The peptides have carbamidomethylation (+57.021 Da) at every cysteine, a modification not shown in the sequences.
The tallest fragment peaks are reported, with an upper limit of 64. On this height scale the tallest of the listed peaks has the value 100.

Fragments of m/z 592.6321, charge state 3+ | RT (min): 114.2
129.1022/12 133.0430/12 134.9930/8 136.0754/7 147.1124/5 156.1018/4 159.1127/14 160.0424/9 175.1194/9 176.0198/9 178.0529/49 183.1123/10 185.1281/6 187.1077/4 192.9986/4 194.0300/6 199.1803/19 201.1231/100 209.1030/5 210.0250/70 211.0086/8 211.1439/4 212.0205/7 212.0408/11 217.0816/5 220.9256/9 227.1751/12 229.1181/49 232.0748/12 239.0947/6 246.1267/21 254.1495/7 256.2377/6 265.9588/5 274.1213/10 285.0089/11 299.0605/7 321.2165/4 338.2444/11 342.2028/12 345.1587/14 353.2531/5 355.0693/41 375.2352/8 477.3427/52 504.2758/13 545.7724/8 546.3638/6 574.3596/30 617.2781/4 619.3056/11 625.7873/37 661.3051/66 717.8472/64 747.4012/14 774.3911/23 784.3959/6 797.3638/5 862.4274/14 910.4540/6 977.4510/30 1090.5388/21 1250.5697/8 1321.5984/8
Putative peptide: DLILACLDDKDESIR
Certainty: confident, 99%
Calculated mass: 1774.8771 Da | Precursor error: -1.5 ppm | Intensity explained: 57% | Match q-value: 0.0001 | Precursor neutral mass: 1774.874 Da | Order not fixed by the main ion series: D1-L2, S13-I14
Peak labels:
133.04 immonium C(cam)
175.12 y1
185.13 internal-LA
199.18 internal-LI-CO
201.12 a2
217.08 internal-ES
227.18 internal-LI
229.12 b2
232.07 internal-AC
246.13 internal-CL-CO
274.12 internal-CL
342.20 b3
345.16 internal-LAC
375.24 y3
504.28 y4
545.77 y9++
617.28 y10-NH3++
619.31 y5
625.79 y10++
661.31 y11++
717.85 y12++
747.40 y6
774.39 y13++
862.43 y7
977.45 y8
1090.54 y9
1250.57 y10
1321.60 y11

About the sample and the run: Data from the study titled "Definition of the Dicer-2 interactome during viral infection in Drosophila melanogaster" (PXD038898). Species of origin: Drosophila melanogaster. Proteins were cut into peptides with trypsin. Spectra from Q Exactive.